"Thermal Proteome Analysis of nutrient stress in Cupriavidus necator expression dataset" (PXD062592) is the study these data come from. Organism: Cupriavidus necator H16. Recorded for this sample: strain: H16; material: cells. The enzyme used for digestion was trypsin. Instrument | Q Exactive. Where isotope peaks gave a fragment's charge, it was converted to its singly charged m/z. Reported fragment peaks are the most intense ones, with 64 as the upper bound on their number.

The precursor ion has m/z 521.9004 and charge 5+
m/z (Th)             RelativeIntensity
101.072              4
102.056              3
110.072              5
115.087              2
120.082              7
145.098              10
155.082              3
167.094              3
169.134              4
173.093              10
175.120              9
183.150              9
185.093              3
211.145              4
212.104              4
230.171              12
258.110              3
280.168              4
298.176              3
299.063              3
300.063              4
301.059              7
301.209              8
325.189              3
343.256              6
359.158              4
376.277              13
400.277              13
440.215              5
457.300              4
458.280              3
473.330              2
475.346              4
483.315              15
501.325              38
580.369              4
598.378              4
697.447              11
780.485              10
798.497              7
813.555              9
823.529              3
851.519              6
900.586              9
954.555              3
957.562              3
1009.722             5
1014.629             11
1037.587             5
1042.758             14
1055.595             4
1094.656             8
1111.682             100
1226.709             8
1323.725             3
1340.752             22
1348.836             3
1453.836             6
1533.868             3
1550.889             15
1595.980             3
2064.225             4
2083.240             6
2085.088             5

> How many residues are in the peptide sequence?
Residues: 21.

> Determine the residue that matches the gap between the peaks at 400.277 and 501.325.
The separation is 101.048, consistent with threonine (T) at residue mass 101.048.

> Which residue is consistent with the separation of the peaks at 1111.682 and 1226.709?
The gap equals 115.027 and corresponds to aspartate (D), which has a residue mass of 115.027.

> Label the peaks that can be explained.
145.098 is int. TA-CO | 155.082 is int. TA-H2O | 173.093 is int. TA | 175.120 is y1 | 183.150 is int. PL-CO | 185.093 is int. SP | 211.145 is int. PL | 212.104 is int. PN | 230.171 is whole tag | 258.110 is int. AAD | 280.168 is int. VTP-H2O | 298.176 is int. VTP | 301.209 is b1 | 325.189 is int. PLN | 359.158 is int. TAAD | 400.277 is b2 | 440.215 is int. DPLN | 473.330 is a3 | 483.315 is b3-H2O | 501.325 is b3 | 580.369 is b4-H2O | 598.378 is b4 | 697.447 is b5 | 780.485 is b6-H2O | 798.497 is b6 | 813.555 is y5 | 851.519 is b7-H2O | 900.586 is y6 | 1014.629 is y7 | 1037.587 is b9-H2O | 1055.595 is b9 | 1094.656 is y8-NH3 | 1111.682 is y8 | 1226.709 is y9 | 1323.725 is y10-NH3 | 1340.752 is y10 | 1453.836 is y11 | 1533.868 is y12-NH3 | 1550.889 is y12

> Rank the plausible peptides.
(tmt)-AVTPVTAADPLNDPNSPLAK(tmt)R [0.99]